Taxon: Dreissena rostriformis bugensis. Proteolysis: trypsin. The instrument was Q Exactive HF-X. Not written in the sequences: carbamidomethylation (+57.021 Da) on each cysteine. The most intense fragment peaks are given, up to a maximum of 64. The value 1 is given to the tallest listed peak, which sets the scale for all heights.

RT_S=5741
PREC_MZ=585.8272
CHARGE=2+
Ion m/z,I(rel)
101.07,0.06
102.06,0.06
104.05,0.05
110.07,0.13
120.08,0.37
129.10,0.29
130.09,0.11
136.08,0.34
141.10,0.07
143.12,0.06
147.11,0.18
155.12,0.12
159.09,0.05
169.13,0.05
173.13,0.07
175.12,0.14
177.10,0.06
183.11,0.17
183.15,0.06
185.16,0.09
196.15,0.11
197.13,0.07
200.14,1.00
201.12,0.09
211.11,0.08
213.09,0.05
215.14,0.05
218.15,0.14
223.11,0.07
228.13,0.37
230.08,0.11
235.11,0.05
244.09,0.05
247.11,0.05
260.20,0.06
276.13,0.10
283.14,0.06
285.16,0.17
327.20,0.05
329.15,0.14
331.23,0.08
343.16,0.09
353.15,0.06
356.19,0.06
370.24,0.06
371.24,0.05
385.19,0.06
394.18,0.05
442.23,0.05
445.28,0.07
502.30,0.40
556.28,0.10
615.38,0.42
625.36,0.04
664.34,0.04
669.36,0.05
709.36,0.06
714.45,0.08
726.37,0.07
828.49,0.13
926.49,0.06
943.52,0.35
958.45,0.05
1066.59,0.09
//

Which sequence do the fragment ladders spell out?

The precursor is at m/z 585.8272, its charge is 2+, and its neutral mass is 1169.640 Da.

We read the y series from the C-terminus, starting from water plus a proton (19.018):
y1 147.11: +128.09 = K
y2 218.15: +71.04 = A
y3 331.23: +113.08 = L/I
y4 445.28: +114.05 = N
y5 502.30: +57.02 = G
y6 615.38: +113.08 = L/I
y7 714.45: +99.07 = V
y8 828.49: +114.04 = N
y9 943.52: +115.03 = D
Going from the last y ion to the whole peptide (MH+): 227.13 = a gap that may be A + R, or L/I + N, or Q + V (this step gives no order)

b ladder as read from the N-terminus, with a proton (1.007) as the base:
b2 228.13: +227.12 = a gap that may be A + R, or L/I + N, or Q + V (this step gives no order)
b3 343.16: +115.03 = D
b5 556.28: +213.12 = a gap that may be G + R, or N + V (this step gives no order)
b6 669.36: +113.08 = L/I
b7 726.37: +57.01 = G

The steps fix <gap 227.12>DNVLGNLAK, where a mass stands for residues that they leave open. Leu and Ile weigh the same, so both are written L.

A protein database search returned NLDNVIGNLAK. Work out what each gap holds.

227.12 = NL (calculated 227.127)
The whole peptide comes to 1169.640 Da, against 1169.640 measured.

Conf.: 99%
Peak labels: 129.10 (y1-H2O), 130.09 (y1-NH3), 147.11 (y1), 200.14 (a2), 201.12 (y2-NH3), 211.11 (b2-NH3), 218.15 (y2), 228.13 (b2), 230.08 (internal DN), 285.16 (internal IGN), 327.20 (internal NVI), 329.15 (internal DNV), 331.23 (y3), 343.16 (b3), 356.19 (internal GNLA), 442.23 (internal LDNV), 445.28 (y4), 502.30 (y5), 556.28 (b5), 615.38 (y6), 669.36 (b6), 709.36 (b7-NH3), 714.45 (y7), 726.37 (b7), 828.49 (y8), 926.49 (y9-NH3), 943.52 (y9)